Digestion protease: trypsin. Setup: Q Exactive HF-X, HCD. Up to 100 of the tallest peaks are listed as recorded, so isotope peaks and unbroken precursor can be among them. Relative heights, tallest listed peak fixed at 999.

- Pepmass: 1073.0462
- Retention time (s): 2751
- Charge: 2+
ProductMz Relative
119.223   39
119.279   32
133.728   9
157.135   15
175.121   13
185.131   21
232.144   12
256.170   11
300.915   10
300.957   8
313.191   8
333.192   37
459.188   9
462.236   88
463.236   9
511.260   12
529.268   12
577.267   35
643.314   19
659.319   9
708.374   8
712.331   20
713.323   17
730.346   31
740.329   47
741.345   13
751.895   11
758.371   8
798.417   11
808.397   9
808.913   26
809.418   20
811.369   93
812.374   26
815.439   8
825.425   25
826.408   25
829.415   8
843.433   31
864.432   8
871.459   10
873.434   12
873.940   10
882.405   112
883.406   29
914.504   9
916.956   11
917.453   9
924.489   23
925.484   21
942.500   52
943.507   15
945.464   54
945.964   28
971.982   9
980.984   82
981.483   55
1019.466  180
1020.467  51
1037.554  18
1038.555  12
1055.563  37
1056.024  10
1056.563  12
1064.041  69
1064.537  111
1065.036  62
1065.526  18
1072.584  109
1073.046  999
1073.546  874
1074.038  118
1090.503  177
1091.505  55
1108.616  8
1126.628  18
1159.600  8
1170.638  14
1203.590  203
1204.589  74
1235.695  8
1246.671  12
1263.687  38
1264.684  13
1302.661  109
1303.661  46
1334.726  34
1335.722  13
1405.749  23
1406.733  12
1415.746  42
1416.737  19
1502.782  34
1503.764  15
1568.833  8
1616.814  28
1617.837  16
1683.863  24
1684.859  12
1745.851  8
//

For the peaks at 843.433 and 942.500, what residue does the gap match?
The gap equals 99.067 and corresponds to valine (V), which has a residue mass of 99.068.

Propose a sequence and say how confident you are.
ALAGSENSLVLAHAAYDETGR
Match confidence: 99%

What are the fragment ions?
175.12 y1, 232.14 y2, 333.19 y3, 462.24 y4, 577.27 y5, 740.33 y6, 811.37 y7, 882.41 y8, 1019.47 y9, 1090.50 y10, 1203.59 y11, 1302.66 y12, 1415.75 y13, 708.37 y13²⁺, 1502.78 y14, 751.90 y14²⁺, 1616.81 y15, 808.91 y15²⁺, 1745.85 y16, 873.43 y16²⁺, 916.96 y17²⁺, 945.46 y18²⁺, 980.98 y19²⁺, 185.13 b2, 256.17 b3, 313.19 b4, 529.27 b6, 643.31 b7, 730.35 b8, 843.43 b9, 942.50 b10, 1126.63 b12, 1263.69 b13, 1334.73 b14, 1405.75 b15, 1568.83 b16, 1683.86 b17, 864.43 y16-H2O²⁺, 971.98 y19-H2O²⁺, 511.26 b6-H2O, 712.33 b8-H2O, 713.32 b8-NH3, 825.43 b9-H2O, 826.41 b9-NH3, 924.49 b10-H2O, 1108.62 b12-H2O, 1246.67 b13-NH3, 157.14 a2, 815.44 a9, 914.50 a10, 1235.70 a13, 1064.04 p-H2O²⁺, 1064.54 p-NH3²⁺, 1073.05 p²⁺, 463.24 y4+i, 809.42 y15²⁺+i, 812.37 y7+i, 873.94 y16²⁺+i, 883.41 y8+i, 917.45 y17²⁺+i, 943.51 b10+i, 945.96 y18²⁺+i, 981.48 y19²⁺+i, 1020.47 y9+i, 1065.04 p-NH3²⁺+i, 1073.55 p²⁺+i, 1091.51 y10+i, 1204.59 y11+i, 1264.68 b13+i, 1303.66 y12+i, 1335.72 b14+i, 1684.86 b17+i